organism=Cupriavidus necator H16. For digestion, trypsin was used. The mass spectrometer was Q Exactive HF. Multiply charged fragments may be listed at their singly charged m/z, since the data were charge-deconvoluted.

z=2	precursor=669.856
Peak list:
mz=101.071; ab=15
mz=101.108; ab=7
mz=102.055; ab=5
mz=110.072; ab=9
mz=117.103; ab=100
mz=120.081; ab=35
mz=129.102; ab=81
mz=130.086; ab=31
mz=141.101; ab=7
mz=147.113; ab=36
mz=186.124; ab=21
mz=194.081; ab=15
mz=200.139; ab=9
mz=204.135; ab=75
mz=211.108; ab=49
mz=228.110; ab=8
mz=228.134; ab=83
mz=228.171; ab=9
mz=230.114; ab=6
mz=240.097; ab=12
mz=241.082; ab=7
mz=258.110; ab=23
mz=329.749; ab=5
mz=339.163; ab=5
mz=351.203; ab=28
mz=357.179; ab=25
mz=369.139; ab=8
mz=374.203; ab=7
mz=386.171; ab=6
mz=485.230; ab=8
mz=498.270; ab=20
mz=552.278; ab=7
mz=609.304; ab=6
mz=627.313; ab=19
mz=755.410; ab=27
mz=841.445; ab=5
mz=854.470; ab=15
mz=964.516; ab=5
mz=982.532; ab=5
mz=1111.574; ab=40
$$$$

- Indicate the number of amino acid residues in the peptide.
  A total of 11 residues.

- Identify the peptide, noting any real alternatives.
  VQEQVKEFFGK, 99%

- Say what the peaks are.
  imm Q 101.07; imm K 101.11; imm E 102.06; imm F 120.08; y1-H2O+ 129.10; y1-NH3+ 130.09; y1+ 147.11; y2-H2O+ 186.12; a2+ 200.14; y2+ 204.14; b2-NH3+ 211.11; b2+ 228.13; internal VK 228.17; internal QE-CO 230.11; internal QE-H2O 240.10; internal QE 258.11; b3-H2O+ 339.16; y3+ 351.20; b3+ 357.18; b4+ 485.23; y4+ 498.27; internal KEFF 552.28; y5-H2O+ 609.30; y5+ 627.31; y6+ 755.41; b7+ 841.45; y7+ 854.47; y8-H2O+ 964.52; y8+ 982.53; y9+ 1111.57

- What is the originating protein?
  Chaperone protein DnaK (dnaK, Q0K757), residues 350 to 360.

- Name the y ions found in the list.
  y1, y2, y3, y4, y5, y6, y7, y8 and y9.

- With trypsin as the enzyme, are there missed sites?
  1; cleavage was missed after K6.

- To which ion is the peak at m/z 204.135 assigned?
  Identity of m/z 204.135: y2+ - the last 2 residues (GK), charge 1+.